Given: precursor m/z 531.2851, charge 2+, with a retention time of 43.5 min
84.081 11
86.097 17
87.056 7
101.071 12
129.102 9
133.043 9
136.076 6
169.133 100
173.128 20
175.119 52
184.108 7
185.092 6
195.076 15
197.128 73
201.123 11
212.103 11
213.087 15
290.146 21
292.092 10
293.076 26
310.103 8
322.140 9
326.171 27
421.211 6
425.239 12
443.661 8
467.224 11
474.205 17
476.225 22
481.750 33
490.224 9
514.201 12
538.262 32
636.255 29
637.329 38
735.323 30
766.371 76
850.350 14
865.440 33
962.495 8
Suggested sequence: VPVEVAYER, high
Molecular formula: C48H76N12O15 | Explained intensity: 57% | Bond coverage: 7 of 8 | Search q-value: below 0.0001
Labelled peaks: 136.076 imm(Y); 169.133 a2+; 175.119 y1+; 197.128 b2+; 326.171 internal PVE; 425.239 b4+; 467.224 y3+; 481.750 y8++; 538.262 y4+; 637.329 y5+; 766.371 y6+; 865.440 y7+; 962.495 y8+

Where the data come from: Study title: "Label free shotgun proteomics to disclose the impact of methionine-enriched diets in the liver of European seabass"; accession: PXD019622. The sample originates from Dicentrarchus labrax. Conditions of this sample: material: liver; time: 85 days of feeding. The enzyme used for digestion was trypsin. The measurements were made on Q Exactive.